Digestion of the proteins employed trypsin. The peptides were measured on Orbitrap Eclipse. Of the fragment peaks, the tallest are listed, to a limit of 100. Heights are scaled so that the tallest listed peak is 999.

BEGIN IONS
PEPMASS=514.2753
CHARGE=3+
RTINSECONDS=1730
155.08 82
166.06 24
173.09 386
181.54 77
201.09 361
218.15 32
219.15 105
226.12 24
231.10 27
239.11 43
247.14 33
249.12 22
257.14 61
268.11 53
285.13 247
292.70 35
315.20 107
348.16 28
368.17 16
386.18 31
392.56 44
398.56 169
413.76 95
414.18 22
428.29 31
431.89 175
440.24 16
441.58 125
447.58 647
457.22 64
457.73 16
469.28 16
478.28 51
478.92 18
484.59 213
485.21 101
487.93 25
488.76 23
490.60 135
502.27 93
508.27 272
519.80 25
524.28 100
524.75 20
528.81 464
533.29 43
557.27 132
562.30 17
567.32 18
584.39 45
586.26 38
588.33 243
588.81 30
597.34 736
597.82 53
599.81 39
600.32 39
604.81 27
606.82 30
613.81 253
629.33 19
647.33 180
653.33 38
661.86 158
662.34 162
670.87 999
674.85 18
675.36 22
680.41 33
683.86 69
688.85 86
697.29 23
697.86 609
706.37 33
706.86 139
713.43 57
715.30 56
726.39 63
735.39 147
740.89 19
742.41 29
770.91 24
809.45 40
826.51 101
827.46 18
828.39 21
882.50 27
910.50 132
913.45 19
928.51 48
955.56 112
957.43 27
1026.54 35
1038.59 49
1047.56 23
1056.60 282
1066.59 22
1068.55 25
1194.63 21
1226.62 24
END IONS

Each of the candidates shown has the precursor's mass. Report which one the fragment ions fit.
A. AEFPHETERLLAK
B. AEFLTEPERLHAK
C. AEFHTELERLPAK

The peptide is AEFHTELERLPAK (C). Looking at matched b and y ions, we get 8 for A, 8 for B and 27 for C.

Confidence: 99%
Annotation: a2 173.09 | b2 201.09 | y2 218.15 | internal-TE 231.10 | internal-HT 239.11 | internal-FH-CO 257.14 | internal-FH 285.13 | y5^2 292.70 | y3 315.20 | b3 348.16 | internal-FHT-H2O 368.17 | internal-FHT 386.18 | y10^3 398.56 | y7^2 413.76 | internal-EFH 414.18 | y4 428.29 | y11^3 447.58 | a4 457.22 | y8-H2O^2 469.28 | y8^2 478.28 | b4 485.21 | y12^3 490.60 | p-H2O^3 508.27 | y9-H2O^2 519.80 | y9^2 528.81 | b9^2 557.27 | y5 584.39 | b5 586.26 | y10-H2O^2 588.33 | y10^2 597.34 | b10-H2O^2 604.81 | b10^2 613.81 | b11-H2O^2 653.33 | y11-H2O^2 661.86 | b11^2 662.34 | y11^2 670.87 | b12-H2O^2 688.85 | b6-H2O 697.29 | b12^2 697.86 | y6 713.43 | b6 715.30 | y12-H2O^2 726.39 | y12^2 735.39 | p^2 770.91 | y7 826.51 | b7 828.39 | y8 955.56 | b8 957.43 | y9-H2O 1038.59 | y9 1056.60 | b10 1226.62